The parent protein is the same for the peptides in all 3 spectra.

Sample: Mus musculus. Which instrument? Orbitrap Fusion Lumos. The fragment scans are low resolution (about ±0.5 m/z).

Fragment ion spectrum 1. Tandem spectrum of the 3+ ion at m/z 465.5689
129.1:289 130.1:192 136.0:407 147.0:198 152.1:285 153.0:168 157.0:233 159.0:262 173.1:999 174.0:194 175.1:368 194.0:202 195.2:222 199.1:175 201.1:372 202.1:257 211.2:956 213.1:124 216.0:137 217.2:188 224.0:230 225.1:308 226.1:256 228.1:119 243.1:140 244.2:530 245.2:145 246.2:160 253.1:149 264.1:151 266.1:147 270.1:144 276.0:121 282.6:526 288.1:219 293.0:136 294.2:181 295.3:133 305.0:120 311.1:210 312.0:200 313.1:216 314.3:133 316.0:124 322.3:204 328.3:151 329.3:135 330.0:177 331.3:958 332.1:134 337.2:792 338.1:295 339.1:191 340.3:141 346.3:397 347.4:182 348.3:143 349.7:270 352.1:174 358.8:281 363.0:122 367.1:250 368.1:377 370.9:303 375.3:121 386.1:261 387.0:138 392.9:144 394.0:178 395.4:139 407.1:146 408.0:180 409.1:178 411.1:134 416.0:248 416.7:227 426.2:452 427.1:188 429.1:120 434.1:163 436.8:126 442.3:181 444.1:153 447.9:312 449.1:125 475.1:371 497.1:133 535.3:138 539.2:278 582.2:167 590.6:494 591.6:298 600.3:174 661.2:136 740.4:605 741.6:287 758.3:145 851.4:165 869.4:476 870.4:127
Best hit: VQS[Phospho]LEGEKLSPK (98%)
Assignments: y3 at 331.3, y2 at 244.2, a3 at 367.1, y1 at 147.0, y4 or y8++ at 444.1, y7 at 758.3, b2 at 228.1

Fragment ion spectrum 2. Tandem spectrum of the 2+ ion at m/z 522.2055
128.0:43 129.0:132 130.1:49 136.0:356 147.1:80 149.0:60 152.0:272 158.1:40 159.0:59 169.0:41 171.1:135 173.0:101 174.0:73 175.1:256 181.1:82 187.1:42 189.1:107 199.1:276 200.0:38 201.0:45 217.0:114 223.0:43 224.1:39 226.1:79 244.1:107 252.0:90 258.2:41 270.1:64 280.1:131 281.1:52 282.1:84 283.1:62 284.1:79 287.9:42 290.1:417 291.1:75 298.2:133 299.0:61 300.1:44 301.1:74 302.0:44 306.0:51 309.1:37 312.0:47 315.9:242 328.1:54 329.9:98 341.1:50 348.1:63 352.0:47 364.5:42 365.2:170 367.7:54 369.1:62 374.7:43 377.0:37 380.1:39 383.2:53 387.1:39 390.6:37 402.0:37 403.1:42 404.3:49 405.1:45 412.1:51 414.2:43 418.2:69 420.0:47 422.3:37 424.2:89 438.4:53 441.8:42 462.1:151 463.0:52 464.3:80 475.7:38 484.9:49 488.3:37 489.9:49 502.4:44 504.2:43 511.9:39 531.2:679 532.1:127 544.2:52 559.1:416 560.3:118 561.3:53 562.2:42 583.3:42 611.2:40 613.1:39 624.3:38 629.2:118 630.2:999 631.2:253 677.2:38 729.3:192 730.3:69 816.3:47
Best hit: ESVVS[Phospho]GDDR (99%)
Assignments: y6-H3PO4 at 630.2, y5-H3PO4 at 531.2, y2 at 290.1, b2-H2O at 199.1, y1 at 175.1, y6-H3PO4 M+1 at 631.2, y7-H3PO4 at 729.3, y4 at 462.1, b3-H2O at 298.2, y5-H3PO4 M+1 at 532.1, y5 at 629.2, b2 at 217.0, a2 at 189.1, y7-H3PO4 M+1 at 730.3, y4 M+1 at 463.0, y8-H3PO4 at 816.3, y1-NH3 at 158.1

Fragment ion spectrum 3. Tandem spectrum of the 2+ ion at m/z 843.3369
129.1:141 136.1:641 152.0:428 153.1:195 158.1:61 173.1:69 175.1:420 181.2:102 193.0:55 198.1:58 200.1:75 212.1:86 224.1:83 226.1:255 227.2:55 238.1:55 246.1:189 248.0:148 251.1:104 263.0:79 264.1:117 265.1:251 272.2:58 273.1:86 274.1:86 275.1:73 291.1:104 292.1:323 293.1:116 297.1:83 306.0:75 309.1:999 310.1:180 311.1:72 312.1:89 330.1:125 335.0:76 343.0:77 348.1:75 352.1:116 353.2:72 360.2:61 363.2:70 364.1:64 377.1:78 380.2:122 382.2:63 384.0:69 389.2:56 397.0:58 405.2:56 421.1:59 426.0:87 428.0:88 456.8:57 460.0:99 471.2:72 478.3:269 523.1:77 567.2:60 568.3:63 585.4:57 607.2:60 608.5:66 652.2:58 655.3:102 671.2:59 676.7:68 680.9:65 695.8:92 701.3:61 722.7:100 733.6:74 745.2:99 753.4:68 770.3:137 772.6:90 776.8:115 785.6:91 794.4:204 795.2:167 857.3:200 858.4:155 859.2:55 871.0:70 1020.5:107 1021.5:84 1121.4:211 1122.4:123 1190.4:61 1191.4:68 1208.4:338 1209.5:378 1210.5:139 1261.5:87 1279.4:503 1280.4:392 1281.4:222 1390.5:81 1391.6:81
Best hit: T[Phospho]PQASTYSYETSDR (99%)
Assignments: b3-H3PO4 at 309.1, imm. Y at 136.1, y11 at 1279.4, y1 at 175.1, y11 M+1 at 1280.4, y10 at 1208.4, y4 or b4 at 478.3, y9 at 1121.4, parent-H3PO4++ at 794.4, y7 at 857.3, y6 at 770.3, y9 M+1 at 1122.4, b4-H3PO4 at 380.2, y8 at 1020.5, a2 at 251.1, b2-H3PO4 at 181.2, b4-H2O at 460.0, y11-H2O at 1261.5, y2-NH3 at 273.1, y8 M+1 at 1021.5, y12-NH3 M+1 at 1391.6, y12-NH3 at 1390.5, y3 at 377.1, b6-H3PO4 at 568.3, y3-NH3 at 360.2, y5 at 607.2, b3-H2O at 389.2

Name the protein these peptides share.
Microtubule-associated protein 1B (Map1b, P14873).